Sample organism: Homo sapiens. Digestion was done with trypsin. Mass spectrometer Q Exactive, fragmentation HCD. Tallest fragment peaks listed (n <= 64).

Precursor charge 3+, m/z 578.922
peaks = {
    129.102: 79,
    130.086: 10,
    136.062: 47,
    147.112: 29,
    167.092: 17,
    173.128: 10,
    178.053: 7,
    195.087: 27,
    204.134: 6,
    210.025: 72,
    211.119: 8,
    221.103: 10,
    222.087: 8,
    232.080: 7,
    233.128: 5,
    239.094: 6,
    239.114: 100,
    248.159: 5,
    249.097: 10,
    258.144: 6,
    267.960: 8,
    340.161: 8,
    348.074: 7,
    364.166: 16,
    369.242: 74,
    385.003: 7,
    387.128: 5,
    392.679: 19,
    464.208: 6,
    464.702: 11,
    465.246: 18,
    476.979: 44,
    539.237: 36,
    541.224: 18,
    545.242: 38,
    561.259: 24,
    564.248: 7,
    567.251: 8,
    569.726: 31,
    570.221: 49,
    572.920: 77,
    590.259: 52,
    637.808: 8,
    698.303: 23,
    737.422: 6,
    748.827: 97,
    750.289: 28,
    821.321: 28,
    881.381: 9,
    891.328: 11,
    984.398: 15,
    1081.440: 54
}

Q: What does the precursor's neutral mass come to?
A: The m/z less the proton mass (1.00728), all multiplied by 3, is 1733.744 Da.

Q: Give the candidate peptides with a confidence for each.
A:
* THTGEKPYAC[Carbamidomethyl]PEC[Carbamidomethyl]GK, probability 99%

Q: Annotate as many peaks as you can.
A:
147.112	y1
204.134	y2
364.166	y3
590.259	y5
750.289	y6
821.321	y7
1081.440	y9
541.224	y9++
698.303	y12++
748.827	y13++
545.242	y14+++
239.114	b2
340.161	b3
129.102	y1-H2O
130.086	y1-NH3
221.103	b2-H2O
564.248	b10-H2O++
211.119	a2
572.920	p-H2O+++
258.144	EK internal